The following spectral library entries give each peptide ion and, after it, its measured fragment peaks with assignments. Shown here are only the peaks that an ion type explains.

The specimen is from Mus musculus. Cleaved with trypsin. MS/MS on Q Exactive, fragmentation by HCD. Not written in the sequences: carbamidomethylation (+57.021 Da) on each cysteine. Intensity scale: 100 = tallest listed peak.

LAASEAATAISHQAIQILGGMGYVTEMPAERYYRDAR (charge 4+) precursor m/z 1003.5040
454.230	9	b(5)-H2O
472.243	10	b(5)
525.272	6	b(6)-H2O
543.281	11	b(6)
626.320	9	b(13)++
661.842	21	b(14)++
697.356	6	b(8)-H2O
715.359	6	b(8)
718.384	15	b(15)++
768.396	7	b(9)-H2O
773.407	6	b(16)-H2O++
782.411	35	b(16)++
829.402	8	y(13)++
838.953	11	b(17)++
839.454	15	b(17)++ iso1
878.924	8	y(14)++
960.459	6	y(15)++
980.469	6	y(16)-NH3++
988.970	18	y(16)++
999.505	12	y(7)
1009.167	7	y(26)+++
1038.178	7	y(27)+++
1054.496	9	y(17)++
1075.864	8	y(28)+++
1083.005	27	y(18)++
1099.553	9	y(29)+++
1099.887	21	y(29)+++ iso1
1102.521	7	y(19)-H2O++
1103.002	12	y(19)-NH3++
1111.513	100	y(19)++
1133.239	16	y(30)+++
1156.923	22	y(31)+++
1159.551	7	y(20)-NH3++
1168.057	39	y(20)++
1180.595	30	y(32)+++
1223.605	17	y(33)+++
1224.580	25	y(21)++
1234.625	6	b(13)-NH3
1252.621	28	y(34)+++
1255.952	8	b(35)+++
1276.297	24	y(35)+++
1288.646	15	y(22)++
1299.971	7	y(36)+++
1322.681	13	b(14)
1435.747	19	b(15)
1563.806	8	b(16)
How sure: confident

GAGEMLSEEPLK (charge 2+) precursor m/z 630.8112
101.072	30	a(2)
102.056	9	imm(E)
104.053	14	imm(M)
129.066	26	b(2)
129.103	10	y(1)-H2O
130.087	8	y(1)-NH3
147.113	20	y(1)
159.077	9	internal GE-CO
183.149	5	internal PL-CO
186.088	29	b(3)
187.072	54	internal GE
211.145	4	internal PL
217.138	6	internal ML-CO
245.133	4	internal ML
258.109	6	internal AGE
260.198	5	y(2)
261.091	4	internal EM
287.135	18	a(4)
297.120	7	b(4)-H2O
315.130	24	b(4)
318.112	20	internal GEM
339.240	4	y(3)-H2O
357.250	60	y(3)
418.176	4	a(5)
428.160	6	b(5)-H2O
446.171	11	b(5)
468.282	11	y(4)-H2O
486.294	16	y(4)
531.261	6	a(6)
541.248	4	b(6)-H2O
559.255	4	b(6)
615.335	18	y(5)
621.807	13	p-H2O++
702.368	100	y(6)
815.452	79	y(7)
946.493	73	y(8)
1075.542	6	y(9)
1132.558	18	y(10)
How sure: confident

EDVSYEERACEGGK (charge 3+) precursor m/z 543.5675
129.103	20	y(1)-H2O
130.087	6	y(1)-NH3
136.076	10	imm(Y)
147.113	10	y(1)
187.108	7	y(2)-NH3
204.135	5	y(2)
217.083	4	a(2)
223.108	11	internal SY-CO
227.067	12	b(2)-H2O
245.077	10	b(2)
251.104	3	internal SY
261.157	12	y(3)
326.136	6	b(3)-H2O
389.188	2	y(7)++
390.199	3	y(4)
413.167	8	b(4)-H2O
453.709	18	y(8)++
509.228	6	y(9)-H2O++
518.232	30	y(9)++
599.763	46	y(10)++
634.274	9	y(11)-H2O++
643.279	100	y(11)++
692.811	17	y(12)++
750.326	8	y(13)++
906.416	3	y(8)
1035.458	3	y(9)
How sure: confident

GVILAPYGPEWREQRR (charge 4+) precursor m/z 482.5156
136.076	29	imm(Y)
157.097	11	b(2)
157.109	5	y(1)-H2O
157.134	18	internal LA-CO
175.120	40	y(1)
185.129	4	internal LA
199.181	25	internal IL-CO
227.176	20	internal IL
233.129	24	internal PY-CO
261.125	7	internal PY
270.182	18	b(3)
405.212	4	y(9)+++
465.758	14	y(6)++
491.917	100	y(11)+++
515.595	30	y(12)+++
578.804	16	y(8)++
598.803	6	y(9)-NH3++
607.313	69	y(9)++
680.335	12	y(10)-NH3++
688.847	48	y(10)++
728.860	15	y(11)-NH3++
737.372	60	y(11)++
772.889	32	y(12)++
829.442	4	y(13)++
How sure: confident

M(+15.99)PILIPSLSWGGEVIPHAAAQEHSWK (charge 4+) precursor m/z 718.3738
201.124	5	internal SL
213.160	5	internal VI
229.119	5	internal EV
235.119	13	internal PH
244.092	11	internal GGE
246.124	17	internal SW-CO
274.120	10	internal SW
286.141	11	internal GEV
333.195	5	y(2)
343.162	28	internal GGEV
358.180	9	b(3)
385.211	7	internal PSLS
420.225	5	y(3)
471.265	28	b(4)
556.355	7	a(5)
557.282	8	y(4)
582.781	14	y(10)++
584.349	67	b(5)
622.300	9	y(11)-H2O++
631.309	78	y(11)++
686.322	6	y(5)
687.852	16	y(12)++
737.388	13	y(13)++
750.425	20	b(7)-H2O
768.435	24	b(7)
801.907	4	y(14)++
802.409	6	y(14)++ iso1
814.391	6	y(6)
830.415	30	y(15)++
858.928	100	y(16)++
863.504	5	b(8)-H2O
881.520	20	b(8)
885.420	9	y(7)
950.546	24	b(9)-H2O
951.963	16	y(17)++
952.466	24	y(17)++ iso1
956.458	16	y(8)
968.551	24	b(9)
995.484	14	y(18)++
995.987	20	y(18)++ iso1
1027.498	14	y(9)
1164.555	6	y(10)
1244.595	5	y(11)-NH3
1261.611	83	y(11)
How sure: confident